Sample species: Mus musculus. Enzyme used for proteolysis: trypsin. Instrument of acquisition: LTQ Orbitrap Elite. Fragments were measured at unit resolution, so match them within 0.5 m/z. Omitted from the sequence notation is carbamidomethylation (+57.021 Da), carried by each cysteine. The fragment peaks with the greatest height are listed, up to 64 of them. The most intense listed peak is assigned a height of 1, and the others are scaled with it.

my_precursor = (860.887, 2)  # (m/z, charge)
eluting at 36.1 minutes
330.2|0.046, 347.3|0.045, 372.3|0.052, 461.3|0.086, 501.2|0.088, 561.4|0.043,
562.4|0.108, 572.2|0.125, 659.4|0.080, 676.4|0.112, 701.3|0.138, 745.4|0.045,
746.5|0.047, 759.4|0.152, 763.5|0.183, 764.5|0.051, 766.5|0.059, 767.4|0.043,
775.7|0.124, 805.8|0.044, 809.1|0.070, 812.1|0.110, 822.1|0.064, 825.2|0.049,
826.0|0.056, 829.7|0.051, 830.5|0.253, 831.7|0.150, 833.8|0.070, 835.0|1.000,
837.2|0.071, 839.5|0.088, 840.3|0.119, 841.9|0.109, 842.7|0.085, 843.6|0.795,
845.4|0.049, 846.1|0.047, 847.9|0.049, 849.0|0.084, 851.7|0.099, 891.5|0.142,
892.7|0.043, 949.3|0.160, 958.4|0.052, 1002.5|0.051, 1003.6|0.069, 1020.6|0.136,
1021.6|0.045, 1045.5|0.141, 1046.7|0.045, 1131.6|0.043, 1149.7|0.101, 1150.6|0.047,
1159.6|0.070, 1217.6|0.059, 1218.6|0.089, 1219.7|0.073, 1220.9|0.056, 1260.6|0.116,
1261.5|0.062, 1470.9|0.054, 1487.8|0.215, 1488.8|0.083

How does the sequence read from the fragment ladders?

For precursor m/z 860.887 and charge 2+: neutral mass 1719.759 Da.

y fragments, read from the C-terminus, starting with one water and one proton (19.018):
y 347.3: +328.3 = an unassigned stretch
y 461.3: +114.0 = N
y 562.4: +101.1 = T
y 676.4: +114.0 = N
y 763.5: +87.1 = S
y 891.5: +128.0 = K/Q
y 1020.6: +129.1 = E
y 1149.7: +129.1 = E
Spacing between the final y ion and MH+: 571.1 = an unassigned stretch

b ions read from the N-terminal end; the starting point is a proton (1.007):
b 372.3: +371.3 = an unassigned stretch
b 501.2: +128.9 = E
b 572.2: +71.0 = A
b 701.3: +129.1 = E
b 830.5: +129.2 = E
b 958.4: +127.9 = K/Q
b 1045.5: +87.1 = S
b 1159.6: +114.1 = N
b 1260.6: +101.0 = T
b 1487.8: +227.2 = a gap that fits A + R, or K/Q + V, or L/I + N (order open)
The whole peptide (MH+ - H2O) lies 215.0 above the last b ion, matching a gap that fits K/Q + S, or N + T (order open)

Between the cleavages of b 1487.8 and y 347.3, by the precursor mass: 113.3 = L/I

So far the sequence reads [gap 371.3]EAEE(K/Q)SNTNL[gap 215.0], with masses in place of the unread parts. Read L as L or I.

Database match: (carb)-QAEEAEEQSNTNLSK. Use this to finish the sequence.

371.3 Da is (carb)-QAE, whose residues add up to 371.144.
215.0 Da is SK, whose residues add up to 215.127.
Calculated mass 1719.755 Da; observed 1719.759 Da.

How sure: probable, 90%
Ion assignments:
- y3, 347.3
- y4, 461.3
- y5, 562.4
- y6, 676.4
- y7, 763.5
- y8, 891.5
- y9, 1020.6
- y10, 1149.7
- y14²⁺, 775.7
- b3, 372.3
- b4, 501.2
- b5, 572.2
- b6, 701.3
- b7, 830.5
- b8, 958.4
- b9, 1045.5
- b10, 1159.6
- b11, 1260.6
- b13, 1487.8
- y3-NH3, 330.2
- y6-NH3, 659.4
- y7-H2O, 745.4
- y7-NH3, 746.5
- y9-H2O, 1002.5
- y9-NH3, 1003.6
- p-H2O²⁺, 851.7
- y7 iso1, 764.5
- y8 iso1, 892.7
- y9 iso1, 1021.6
- b9 iso1, 1046.7
- y10 iso1, 1150.6
- b11 iso1, 1261.5
- b13 iso1, 1488.8